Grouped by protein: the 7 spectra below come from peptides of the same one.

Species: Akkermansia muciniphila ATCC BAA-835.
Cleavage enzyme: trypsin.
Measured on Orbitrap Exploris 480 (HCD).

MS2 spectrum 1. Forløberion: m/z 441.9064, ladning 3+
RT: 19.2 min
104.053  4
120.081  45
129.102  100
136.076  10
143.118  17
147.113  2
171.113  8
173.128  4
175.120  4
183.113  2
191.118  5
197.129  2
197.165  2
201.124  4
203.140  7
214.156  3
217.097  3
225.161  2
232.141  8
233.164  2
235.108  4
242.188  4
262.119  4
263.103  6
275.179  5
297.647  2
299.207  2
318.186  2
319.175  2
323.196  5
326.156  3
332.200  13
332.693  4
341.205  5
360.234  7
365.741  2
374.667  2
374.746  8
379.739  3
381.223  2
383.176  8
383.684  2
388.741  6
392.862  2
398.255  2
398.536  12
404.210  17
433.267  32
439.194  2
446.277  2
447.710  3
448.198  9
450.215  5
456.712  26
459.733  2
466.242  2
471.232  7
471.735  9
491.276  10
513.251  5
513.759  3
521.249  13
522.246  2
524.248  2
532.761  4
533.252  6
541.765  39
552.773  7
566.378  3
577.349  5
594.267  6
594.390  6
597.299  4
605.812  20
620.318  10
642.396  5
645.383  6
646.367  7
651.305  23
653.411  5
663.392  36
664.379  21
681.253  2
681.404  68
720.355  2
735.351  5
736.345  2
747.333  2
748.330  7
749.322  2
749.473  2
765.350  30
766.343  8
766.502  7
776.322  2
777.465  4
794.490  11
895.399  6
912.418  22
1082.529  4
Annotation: y1 +R 175.120, y2 +G 232.141, y3 +K 360.234, y4 +M 491.276, y5^2+ +C 297.647, y6 +G 651.305, y6^2+ 326.156, y7 +N 765.350, y7^2+ 383.176, y8 +F 912.418, y8^2+ 456.712, y9^2+ +L 513.251, y10 +G 1082.529, y10^2+ 541.765, y11^2+ +K 605.812, y11^3+ 404.210, b2 +LK 242.188, b3 +G 299.207, y7-17 748.330, y7-17^2+ 374.667, y8-17 895.399, y8-17^2+ 448.198, y10-17^2+ 533.252, y11-17^2+ 597.299, b2-17 225.161, KGLF internal 446.277, M immonium 104.053, F immonium 120.081
Possible peptides: {"LKGLFNGCMKGR": "99%"}

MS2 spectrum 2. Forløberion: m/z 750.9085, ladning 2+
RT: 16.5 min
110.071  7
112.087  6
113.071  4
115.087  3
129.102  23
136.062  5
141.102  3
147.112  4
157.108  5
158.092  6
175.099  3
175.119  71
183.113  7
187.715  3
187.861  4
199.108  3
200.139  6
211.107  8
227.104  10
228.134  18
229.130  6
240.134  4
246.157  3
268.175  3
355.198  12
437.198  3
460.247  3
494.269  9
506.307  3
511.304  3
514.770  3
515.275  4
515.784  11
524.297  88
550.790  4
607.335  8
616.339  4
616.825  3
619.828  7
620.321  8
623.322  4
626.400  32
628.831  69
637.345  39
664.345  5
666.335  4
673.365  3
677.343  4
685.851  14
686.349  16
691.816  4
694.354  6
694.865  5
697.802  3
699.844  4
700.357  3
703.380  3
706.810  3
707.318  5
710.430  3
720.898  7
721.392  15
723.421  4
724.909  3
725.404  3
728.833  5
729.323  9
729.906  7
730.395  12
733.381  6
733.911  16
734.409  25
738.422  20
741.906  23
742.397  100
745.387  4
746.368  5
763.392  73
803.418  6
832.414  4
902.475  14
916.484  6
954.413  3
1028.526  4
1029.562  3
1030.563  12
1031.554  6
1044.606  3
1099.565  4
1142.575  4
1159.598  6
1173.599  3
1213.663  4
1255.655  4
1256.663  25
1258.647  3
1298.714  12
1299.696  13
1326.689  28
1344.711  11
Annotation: y1 +R 175.119, y2 +A 246.157, y4 +FL 506.307, y6 +GC 666.335, y7 +P 763.392, y8^2+ +R 460.247, y9^2+ +K 524.297, y11^2+ +PE 637.345, y12^2+ +N 694.354, b2 +LN 228.134, b6 738.422, b10 1142.575, b11 +L 1255.655, b12 +A 1326.689, y1-18 157.108, y1-17 158.092, y2-17 229.130, y7-17 746.368, y8-17 902.475, y9-17 1030.563, y9-17^2+ 515.784, y10-17 1159.598, y11-17 1256.663, y11-17^2+ 628.831, y12-17^2+ 685.851, b2-17 211.107, b4-17 437.198, b6-17 721.392, b11-17^2+ 619.828, a2 200.139, a6 710.430, p-18^2+ 741.906, p-17^2+ 742.397, PE-28 internal 199.108, PE internal 227.104, PEK internal 355.198, R-17 immonium 112.087, y12-17^2+ 13C 686.349
Possible peptides: {"LNPEKRPGCFLAR": "99%"}

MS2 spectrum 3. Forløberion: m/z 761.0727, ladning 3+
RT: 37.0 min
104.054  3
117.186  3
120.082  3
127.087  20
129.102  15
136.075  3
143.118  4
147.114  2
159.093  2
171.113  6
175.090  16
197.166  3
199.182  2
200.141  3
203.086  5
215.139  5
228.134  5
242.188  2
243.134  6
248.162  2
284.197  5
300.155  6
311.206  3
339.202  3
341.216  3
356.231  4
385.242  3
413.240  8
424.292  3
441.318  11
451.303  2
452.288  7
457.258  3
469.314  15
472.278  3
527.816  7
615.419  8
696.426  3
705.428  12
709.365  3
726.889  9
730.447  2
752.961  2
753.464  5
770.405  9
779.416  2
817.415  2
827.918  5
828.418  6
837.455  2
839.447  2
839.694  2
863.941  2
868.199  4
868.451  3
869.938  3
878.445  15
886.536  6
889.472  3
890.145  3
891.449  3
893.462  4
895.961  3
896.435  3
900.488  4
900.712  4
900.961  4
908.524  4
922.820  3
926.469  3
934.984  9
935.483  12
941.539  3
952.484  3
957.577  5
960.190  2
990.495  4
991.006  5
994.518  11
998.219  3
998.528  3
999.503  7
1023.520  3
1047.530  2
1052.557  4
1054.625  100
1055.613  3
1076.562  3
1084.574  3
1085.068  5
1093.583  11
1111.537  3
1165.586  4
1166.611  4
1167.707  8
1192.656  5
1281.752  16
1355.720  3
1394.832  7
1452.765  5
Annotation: y1 +K 147.114, y2 +T 248.162, y6 779.416, y7 +N 893.462, y8 +T 994.518, y9 +V 1093.583, y10 +V 1192.656, y11 +Y 1355.720, y12 +P 1452.765, y12^2+ 726.889, y13^2+ +S 770.405, y14^2+ +D 827.918, y15^2+ +T 878.445, y16^2+ +I 934.984, y17^2+ +E 999.503, b2 +IG 171.113, b3 +I 284.197, b4 +E 413.240, y1-18 129.102, y9-17 1076.562, y15-17^2+ 869.938, y17-18^2+ 990.495, y18-17^2+ 1047.530, a2 143.118, a4 385.242, GIE internal 300.155, M immonium 104.054, Y immonium 136.075, y14^2+ 13C 828.418, y16^2+ 13C 935.483
Possible peptides: {"IGIEITDSPYVVTNMRIMTK": "99%"}
Probably mixed in: KLNLPAGVDITIRI, 2+, precursor 761.97. Ions: b2 242.188, b3 356.231, b4 469.314, y5 615.419, y6 730.447, y8 886.536, b9 908.524, y9 957.577, y10 1054.625, y11 1167.707, y12 1281.752, y13 1394.832

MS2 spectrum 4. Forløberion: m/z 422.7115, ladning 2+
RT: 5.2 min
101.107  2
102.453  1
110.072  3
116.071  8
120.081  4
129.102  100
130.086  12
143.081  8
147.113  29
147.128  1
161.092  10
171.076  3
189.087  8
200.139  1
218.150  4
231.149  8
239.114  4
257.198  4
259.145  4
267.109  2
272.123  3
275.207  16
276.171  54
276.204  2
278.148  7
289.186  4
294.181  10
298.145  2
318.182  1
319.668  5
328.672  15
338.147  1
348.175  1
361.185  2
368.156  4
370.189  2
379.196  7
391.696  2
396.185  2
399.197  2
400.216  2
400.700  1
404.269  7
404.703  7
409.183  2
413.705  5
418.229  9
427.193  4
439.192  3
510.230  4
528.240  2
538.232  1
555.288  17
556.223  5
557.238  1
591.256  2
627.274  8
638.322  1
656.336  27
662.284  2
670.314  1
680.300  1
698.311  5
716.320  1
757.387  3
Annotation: y1 +K 147.113, y2 +A 218.150, y3 +A 289.186, y4 +E 418.229, y5 +H 555.288, y5^2+ 278.148, y6 +T 656.336, y6^2+ 328.672, y7 +T 757.387, y7^2+ 379.196, b2 +ST 189.087, b4 +TH 427.193, b6 +EA 627.274, b7 +A 698.311, y1-18 129.102, y1-17 130.086, y2-18 200.139, y4-18 400.216, y6-18 638.322, y6-18^2+ 319.668, y7-18^2+ 370.189, b2-18 171.076, b3-18 272.123, b4-18 409.183, b7-18 680.300, a2 161.092, a4 399.197, a7 670.314, p-18^2+ 413.705, AA internal 143.081, TH internal 239.114, HE internal 267.109, HEA internal 338.147, THE internal 368.156, THEA internal 439.192, K immonium 101.107, H immonium 110.072
Possible peptides: {"STTHEAAK": "99%"}

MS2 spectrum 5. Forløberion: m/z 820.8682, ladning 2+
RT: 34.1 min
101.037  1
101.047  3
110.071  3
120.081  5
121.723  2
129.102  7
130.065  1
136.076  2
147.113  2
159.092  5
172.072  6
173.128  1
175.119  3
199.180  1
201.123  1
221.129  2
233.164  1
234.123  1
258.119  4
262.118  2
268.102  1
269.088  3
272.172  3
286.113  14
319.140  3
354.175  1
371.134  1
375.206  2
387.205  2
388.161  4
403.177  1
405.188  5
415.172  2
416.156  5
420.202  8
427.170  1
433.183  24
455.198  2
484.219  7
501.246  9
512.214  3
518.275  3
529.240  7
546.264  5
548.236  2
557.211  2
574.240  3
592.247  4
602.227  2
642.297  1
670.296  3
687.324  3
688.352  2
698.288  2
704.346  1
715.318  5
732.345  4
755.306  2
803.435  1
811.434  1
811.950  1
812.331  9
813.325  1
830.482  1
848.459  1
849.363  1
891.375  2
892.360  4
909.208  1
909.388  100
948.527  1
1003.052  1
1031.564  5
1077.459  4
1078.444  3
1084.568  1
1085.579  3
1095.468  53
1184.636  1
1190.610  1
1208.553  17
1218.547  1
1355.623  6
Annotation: y1 +R 175.119, y3 +NM 420.202, y5 +GD 592.247, y6 +Y 755.306, y7 +G 812.331, y8 +P 909.388, y8^2+ 455.198, y9 +W 1095.468, y9^2+ 548.236, y10 +I 1208.553, y11 +F 1355.623, b2 +NG 172.072, b3 +N 286.113, b4 +F 433.183, b5 +I 546.264, b6 +W 732.345, y3-17 403.177, y5-18 574.240, y8-18 891.375, y8-17 892.360, y9-18 1077.459, y9-17 1078.444, b3-18 268.102, b3-17 269.088, b4-18 415.172, b4-17 416.156, b5-17 529.240, b6-17 715.318, a3 258.119, a4 405.188, a5 518.275, a6 704.346, NF-28 internal 234.123, NF internal 262.118, GNF internal 319.140, F immonium 120.081, Y immonium 136.076, W immonium 159.092
Possible peptides: {"NGNFIWPGYGDNMR": "99%"}

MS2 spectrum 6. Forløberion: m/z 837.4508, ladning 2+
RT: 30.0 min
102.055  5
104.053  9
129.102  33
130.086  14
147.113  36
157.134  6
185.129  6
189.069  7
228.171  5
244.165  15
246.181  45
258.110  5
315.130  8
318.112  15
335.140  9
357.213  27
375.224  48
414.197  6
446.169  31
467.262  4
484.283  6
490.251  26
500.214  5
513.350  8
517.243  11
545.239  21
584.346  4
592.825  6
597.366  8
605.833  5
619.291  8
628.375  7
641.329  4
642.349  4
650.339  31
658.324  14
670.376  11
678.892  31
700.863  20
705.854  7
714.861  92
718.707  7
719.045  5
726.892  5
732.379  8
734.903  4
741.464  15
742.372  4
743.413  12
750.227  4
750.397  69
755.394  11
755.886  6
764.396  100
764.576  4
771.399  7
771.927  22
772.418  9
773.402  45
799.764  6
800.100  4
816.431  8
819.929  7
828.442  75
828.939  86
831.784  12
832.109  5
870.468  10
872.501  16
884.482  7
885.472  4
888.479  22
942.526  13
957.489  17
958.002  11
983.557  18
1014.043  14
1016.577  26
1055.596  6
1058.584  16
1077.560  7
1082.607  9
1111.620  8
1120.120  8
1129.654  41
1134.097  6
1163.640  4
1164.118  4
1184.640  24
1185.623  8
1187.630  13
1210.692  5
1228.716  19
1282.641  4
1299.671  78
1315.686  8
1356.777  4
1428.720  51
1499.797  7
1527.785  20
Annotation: y1 +K 147.113, y2 +V 246.181, y3 +E 375.224, y4 +D 490.251, y5 +E 619.291, y6 +L 732.379, y7 +R 888.479, y8 +K 1016.577, y9 +L 1129.654, y10 +V 1228.716, y11 +Q 1356.777, y11^2+ 678.892, y12^2+ +E 743.413, y13^2+ +G 771.927, b2 +MG 189.069, b3 +E 318.112, b4 +Q 446.169, b5 +V 545.239, b6 +L 658.324, b8 +KR 942.526, b9 +L 1055.596, b10 +E 1184.640, b10^2+ 592.825, b11 +D 1299.671, b11^2+ 650.339, b12 +E 1428.720, b12^2+ 714.861, b13 +V 1527.785, b13^2+ 764.396, y1-18 129.102, y1-17 130.086, y2-18 228.171, y3-18 357.213, y7-18 870.468, y11-17^2+ 670.376, y12-17^2+ 734.903, b11-17 1282.641, b11-18^2+ 641.329, b12-18^2+ 705.854, b13-18^2+ 755.394, b13-17^2+ 755.886, a5 517.243, a13 1499.797, p-18^2+ 828.442, p-17^2+ 828.939, EQ internal 258.110, GEQ internal 315.130, GEQV internal 414.197, E immonium 102.055, M immonium 104.053
Possible peptides: {"MGEQVLKRLEDEVK": "99%"}
Probably mixed in: LAGNKIGKEGNLQEWMIDRIPK, 3+, precursor 837.46. Ions: b2 185.129, y2 244.165, y4 513.350, y5 628.375, y6 741.464, y7 872.501, y8 1058.584, y9 1187.630, y10 1315.686

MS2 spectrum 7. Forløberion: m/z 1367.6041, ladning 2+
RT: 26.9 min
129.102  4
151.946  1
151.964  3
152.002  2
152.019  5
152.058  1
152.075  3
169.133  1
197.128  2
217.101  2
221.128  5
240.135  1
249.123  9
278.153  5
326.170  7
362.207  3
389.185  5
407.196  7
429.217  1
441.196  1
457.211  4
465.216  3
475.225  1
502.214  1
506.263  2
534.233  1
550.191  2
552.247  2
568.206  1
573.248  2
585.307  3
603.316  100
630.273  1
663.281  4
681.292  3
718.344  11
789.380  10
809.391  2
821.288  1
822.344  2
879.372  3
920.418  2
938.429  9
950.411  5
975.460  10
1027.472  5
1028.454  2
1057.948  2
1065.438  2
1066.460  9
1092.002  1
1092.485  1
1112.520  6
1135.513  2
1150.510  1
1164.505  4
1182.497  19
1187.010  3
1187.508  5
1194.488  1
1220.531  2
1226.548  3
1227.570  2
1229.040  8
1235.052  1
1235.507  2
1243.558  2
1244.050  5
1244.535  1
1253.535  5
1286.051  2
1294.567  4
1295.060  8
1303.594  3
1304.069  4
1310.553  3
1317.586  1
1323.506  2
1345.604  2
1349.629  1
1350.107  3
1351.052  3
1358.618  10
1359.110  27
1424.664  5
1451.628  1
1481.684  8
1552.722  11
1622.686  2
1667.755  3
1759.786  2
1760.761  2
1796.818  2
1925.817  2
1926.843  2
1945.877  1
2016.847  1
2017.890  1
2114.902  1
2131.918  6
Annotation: y2 +MK 278.153, y3 +E 407.196, y4 +V 506.263, y5 +P 603.316, y6 +D 718.344, y7 +A 789.380, y8 +W 975.460, y9 +H 1112.520, y10 +N 1226.548, y12 +PT 1424.664, y13 +G 1481.684, y14 +A 1552.722, y15 +D 1667.755, y16 +E 1796.818, y17 +E 1925.817, y18^2+ +K 1027.472, y19^2+ +E 1092.002, y20^2+ +S 1135.513, y21^2+ +C 1187.010, y22^2+ +I 1243.558, b2 +TF 249.123, b3 +I 362.207, b4 +C 465.216, b5 +S 552.247, b6 +E 681.292, b7 +K 809.391, b8 +E 938.429, b10 +ED 1182.497, b11 +A 1253.535, b12 +G 1310.553, b15 +PTN 1622.686, b16 +H 1759.786, b18 +WA 2016.847, b19 +D 2131.918, b19^2+ 1066.460, b21^2+ +PV 1164.505, b22^2+ +E 1229.040, b23^2+ +M 1294.567, y1-18 129.102, y3-18 389.185, y5-18 585.307, y22-17^2+ 1235.052, b5-18 534.233, b6-18 663.281, b8-18 920.418, b11-18 1235.507, b19-17 2114.902, b19-17^2+ 1057.948, b22-17^2+ 1220.531, b23-17^2+ 1286.051, a2 221.128, p-18^2+ 1358.618, p-17^2+ 1359.110, PV-28 internal 169.133, PV internal 197.128, IC internal 217.101, PVE internal 326.170, DPVE internal 441.196, PVEM internal 457.211, KEED internal 502.214, y21^2+ 13C 1187.508, y22^2+ 13C 1244.050, b23^2+ 13C 1295.060
Possible peptides: {"TFICSEKEEDAGPTNHWADPVEMK": "90%"}

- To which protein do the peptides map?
  Phosphoenolpyruvate carboxykinase [GTP] (pckG, B2URF0).

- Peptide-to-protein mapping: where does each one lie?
  STTHEAAK (2-9), LNPEKRPGCFLAR (50-62), TFICSEKEEDAGPTNHWADPVEMK (75-98), LKGLFNGCMKGR (101-112), IGIEITDSPYVVTNMRIMTK (131-150), MGEQVLKRLEDEVK (151-164), NGNFIWPGYGDNMR (509-522).

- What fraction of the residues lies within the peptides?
  The coverage comes to 105 of 608 residues, or 17%.